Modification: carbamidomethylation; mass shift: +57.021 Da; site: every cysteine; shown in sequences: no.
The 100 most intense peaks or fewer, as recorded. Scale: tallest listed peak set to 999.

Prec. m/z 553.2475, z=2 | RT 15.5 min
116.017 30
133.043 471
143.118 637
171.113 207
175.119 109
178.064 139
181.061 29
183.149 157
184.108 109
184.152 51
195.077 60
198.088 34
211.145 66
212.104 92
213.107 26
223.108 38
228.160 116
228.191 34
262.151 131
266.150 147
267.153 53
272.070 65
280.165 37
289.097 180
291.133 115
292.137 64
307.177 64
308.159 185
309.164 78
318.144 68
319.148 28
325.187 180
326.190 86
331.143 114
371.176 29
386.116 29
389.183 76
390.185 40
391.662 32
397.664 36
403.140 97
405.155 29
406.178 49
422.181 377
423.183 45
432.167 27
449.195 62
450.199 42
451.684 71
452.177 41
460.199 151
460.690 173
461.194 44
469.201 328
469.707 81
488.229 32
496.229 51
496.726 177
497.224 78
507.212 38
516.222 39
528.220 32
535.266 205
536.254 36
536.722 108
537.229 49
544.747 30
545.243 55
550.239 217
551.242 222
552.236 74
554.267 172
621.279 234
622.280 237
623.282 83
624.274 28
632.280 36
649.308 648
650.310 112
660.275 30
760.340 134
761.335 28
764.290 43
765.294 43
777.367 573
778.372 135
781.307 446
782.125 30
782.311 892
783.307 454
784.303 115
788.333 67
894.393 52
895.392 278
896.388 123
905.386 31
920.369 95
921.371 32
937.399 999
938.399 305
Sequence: NPICATNCR
Confidence: 99%
Monoisotopic mass: 1104.4804 Da; Explained intensity: 19%; Cleavages seen: 7 of 8; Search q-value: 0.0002; Source protein: Kazal-like domain-containing protein (A0A9L0R9V3); Residues: 54-62; Taxon: Equus caballus; Order not fixed by the main ion series: N7-C8
What each peak is:
y1 175.119
y3 449.195
y4 550.239
y5 621.279
y6 781.307
y7 894.393
y8²⁺ 496.229
b2 212.104
b3 325.187
y3-NH3 432.167
y6-NH3 764.290
b2-NH3 195.077
b3-H2O 307.177
b3-NH3 308.159
a2 184.108
imm. C(cam) 133.043
b2 13C 213.107
b3-NH3 13C 309.164
b3 13C 326.190

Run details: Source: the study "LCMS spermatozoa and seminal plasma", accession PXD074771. The sample material stems from Equus caballus. Proteins were cut into peptides with trypsin. Mass spectrometer: Q Exactive HF. Fragmentation method: HCD.